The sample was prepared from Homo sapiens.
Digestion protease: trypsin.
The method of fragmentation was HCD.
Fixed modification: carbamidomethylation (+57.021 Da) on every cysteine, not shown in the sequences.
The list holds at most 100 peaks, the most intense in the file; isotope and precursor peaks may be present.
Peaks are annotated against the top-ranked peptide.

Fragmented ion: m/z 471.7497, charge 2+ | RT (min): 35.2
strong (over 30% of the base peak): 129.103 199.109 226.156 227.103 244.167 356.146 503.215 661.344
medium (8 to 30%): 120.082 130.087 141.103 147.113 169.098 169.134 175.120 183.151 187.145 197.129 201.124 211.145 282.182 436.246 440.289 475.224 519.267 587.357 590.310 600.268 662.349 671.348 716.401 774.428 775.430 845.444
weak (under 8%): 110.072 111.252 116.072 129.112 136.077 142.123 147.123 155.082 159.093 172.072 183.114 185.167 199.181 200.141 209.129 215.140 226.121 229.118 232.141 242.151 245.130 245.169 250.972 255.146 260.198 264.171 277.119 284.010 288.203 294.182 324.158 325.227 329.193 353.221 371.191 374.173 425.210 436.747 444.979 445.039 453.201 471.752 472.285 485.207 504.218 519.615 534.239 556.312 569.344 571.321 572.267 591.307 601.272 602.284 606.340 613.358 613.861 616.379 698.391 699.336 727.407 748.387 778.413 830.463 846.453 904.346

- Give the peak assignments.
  {"120.082": "F immonium", "129.103": "y1-H2O", "130.087": "y1-NH3", "147.113": "y1", "169.134": "int PV-CO", "197.129": "int PV", "199.109": "a2", "226.156": "y2-H2O", "227.103": "b2", "244.167": "y2", "245.130": "int FP", "245.169": "y2 isotope", "277.119": "int EF", "294.182": "y5++", "325.227": "y3-H2O", "356.146": "b3", "374.173": "int EFP", "440.289": "y4", "471.752": "parent++", "475.224": "a4", "485.207": "b4-H2O", "503.215": "b4", "504.218": "b4 isotope", "587.357": "y5", "600.268": "b5", "601.272": "b5 isotope", "698.391": "y6-H2O", "699.336": "b6", "716.401": "y6", "845.444": "y7", "846.453": "y7 isotope"}

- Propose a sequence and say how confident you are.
  PEEFPVPK (99%)

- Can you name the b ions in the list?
  b2, b3, b4, b5 and b6.

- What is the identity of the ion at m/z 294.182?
  What appears at m/z 294.182 is y5++, namely the last 5 residues (FPVPK), charge 2+.